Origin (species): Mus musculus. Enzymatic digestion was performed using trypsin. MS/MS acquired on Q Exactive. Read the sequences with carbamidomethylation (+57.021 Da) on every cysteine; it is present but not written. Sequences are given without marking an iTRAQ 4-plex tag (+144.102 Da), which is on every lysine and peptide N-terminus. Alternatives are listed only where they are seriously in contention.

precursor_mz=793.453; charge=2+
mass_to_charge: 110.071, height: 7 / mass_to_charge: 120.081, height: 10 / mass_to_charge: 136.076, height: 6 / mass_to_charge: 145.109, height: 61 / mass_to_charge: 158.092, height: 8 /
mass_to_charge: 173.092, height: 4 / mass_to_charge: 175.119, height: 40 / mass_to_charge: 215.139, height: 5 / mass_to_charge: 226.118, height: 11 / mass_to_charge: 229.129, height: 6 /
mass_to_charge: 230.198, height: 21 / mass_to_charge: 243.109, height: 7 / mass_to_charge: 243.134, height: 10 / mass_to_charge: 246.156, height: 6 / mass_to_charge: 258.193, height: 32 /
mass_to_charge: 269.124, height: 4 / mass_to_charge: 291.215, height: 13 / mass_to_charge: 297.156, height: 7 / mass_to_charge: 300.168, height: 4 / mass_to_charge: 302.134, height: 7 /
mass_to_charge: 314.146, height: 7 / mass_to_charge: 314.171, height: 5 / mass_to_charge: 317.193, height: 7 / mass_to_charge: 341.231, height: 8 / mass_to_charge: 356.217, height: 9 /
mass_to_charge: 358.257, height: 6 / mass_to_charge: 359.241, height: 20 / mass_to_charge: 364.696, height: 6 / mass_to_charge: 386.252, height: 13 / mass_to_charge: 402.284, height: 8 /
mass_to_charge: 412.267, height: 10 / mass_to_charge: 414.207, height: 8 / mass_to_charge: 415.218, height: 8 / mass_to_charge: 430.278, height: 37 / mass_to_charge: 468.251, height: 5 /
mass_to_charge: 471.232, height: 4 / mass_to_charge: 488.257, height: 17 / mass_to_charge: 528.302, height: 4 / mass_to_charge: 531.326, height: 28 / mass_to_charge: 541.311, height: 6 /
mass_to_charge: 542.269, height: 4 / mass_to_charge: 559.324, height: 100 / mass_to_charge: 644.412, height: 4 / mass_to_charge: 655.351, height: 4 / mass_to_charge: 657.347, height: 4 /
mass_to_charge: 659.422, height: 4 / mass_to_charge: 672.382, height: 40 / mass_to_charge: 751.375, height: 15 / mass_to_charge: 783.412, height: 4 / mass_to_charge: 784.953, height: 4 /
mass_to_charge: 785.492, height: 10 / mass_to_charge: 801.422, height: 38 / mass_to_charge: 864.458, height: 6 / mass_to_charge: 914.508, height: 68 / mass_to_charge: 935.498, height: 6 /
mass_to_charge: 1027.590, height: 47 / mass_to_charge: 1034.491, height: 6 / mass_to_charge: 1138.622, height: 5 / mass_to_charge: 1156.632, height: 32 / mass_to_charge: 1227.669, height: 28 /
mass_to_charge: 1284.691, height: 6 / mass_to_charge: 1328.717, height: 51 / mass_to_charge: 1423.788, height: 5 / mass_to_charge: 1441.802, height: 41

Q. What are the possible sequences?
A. LTAEILELAGNAAR
Certainty: secure
Could also be: none close

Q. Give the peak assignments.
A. 145.109 -> cleaved tag, 158.092 -> y1-NH3, 173.092 -> int(TA), 175.119 -> y1, 215.139 -> int(EI-CO), 229.129 -> y2-NH3, 230.198 -> a1, 243.109 -> int(AGN), 243.134 -> int(EI), 246.156 -> y2, 258.193 -> b1, 300.168 -> y3-NH3, 302.134 -> int(TAE), 314.146 -> int(AGNA), 314.171 -> int(AEI), 317.193 -> y3, 341.231 -> b2-H2O, 356.217 -> int(EIL), 359.241 -> b2, 402.284 -> a3, 412.267 -> b3-H2O, 414.207 -> y4-NH3, 415.218 -> int(TAEI), 430.278 -> b3, 471.232 -> y5-NH3, 488.257 -> y5, 531.326 -> a4, 541.311 -> b4-H2O, 542.269 -> y6-NH3, 559.324 -> b4, 655.351 -> y7-NH3, 672.382 -> y7, 783.412 -> y8-H2O, 785.492 -> b6, 801.422 -> y8, 914.508 -> y9, 1027.590 -> y10, 1138.622 -> y11-H2O, 1156.632 -> y11, 1227.669 -> y12, 1328.717 -> y13

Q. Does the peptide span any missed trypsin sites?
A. None were missed.

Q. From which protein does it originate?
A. Histone H2A type 1-B (H2ac4, C0HKE1), residues 59 to 72 (shared; other genes: 10).

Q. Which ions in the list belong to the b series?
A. b1, b2, b3, b4 and b6.

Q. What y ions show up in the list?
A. y1, y2, y3, y5, y7, y8, y9, y10, y11, y12 and y13.